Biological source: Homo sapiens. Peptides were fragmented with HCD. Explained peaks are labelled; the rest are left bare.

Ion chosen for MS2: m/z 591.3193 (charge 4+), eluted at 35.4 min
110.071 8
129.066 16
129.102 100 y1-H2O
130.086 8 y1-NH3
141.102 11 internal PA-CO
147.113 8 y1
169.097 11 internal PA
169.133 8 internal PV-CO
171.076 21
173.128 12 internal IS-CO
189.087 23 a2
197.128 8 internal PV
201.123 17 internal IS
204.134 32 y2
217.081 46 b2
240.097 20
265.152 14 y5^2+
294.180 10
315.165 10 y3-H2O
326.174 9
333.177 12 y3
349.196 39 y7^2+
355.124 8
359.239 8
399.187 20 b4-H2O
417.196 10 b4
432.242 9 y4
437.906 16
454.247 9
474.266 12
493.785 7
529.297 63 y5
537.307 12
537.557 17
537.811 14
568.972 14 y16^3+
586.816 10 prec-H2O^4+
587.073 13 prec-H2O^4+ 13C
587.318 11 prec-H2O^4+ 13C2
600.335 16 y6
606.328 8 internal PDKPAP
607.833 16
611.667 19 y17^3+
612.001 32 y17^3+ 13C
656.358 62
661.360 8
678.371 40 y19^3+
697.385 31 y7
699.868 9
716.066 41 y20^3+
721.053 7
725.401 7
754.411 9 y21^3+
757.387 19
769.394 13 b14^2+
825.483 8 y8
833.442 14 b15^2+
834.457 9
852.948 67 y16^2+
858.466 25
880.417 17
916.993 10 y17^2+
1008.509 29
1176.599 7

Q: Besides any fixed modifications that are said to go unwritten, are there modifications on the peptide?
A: Negative.

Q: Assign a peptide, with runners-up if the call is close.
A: TDISIKPEGVREPDKPAPVEGK (0.99)

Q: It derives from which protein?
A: Reticulon-1 (RTN1, Q16799), residues 227 to 248.

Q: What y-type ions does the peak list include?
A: y1, y2, y3, y4, y5, y6, y7, y8, y16, y17, y19, y20 and y21.

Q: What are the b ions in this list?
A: b2, b4, b14 and b15.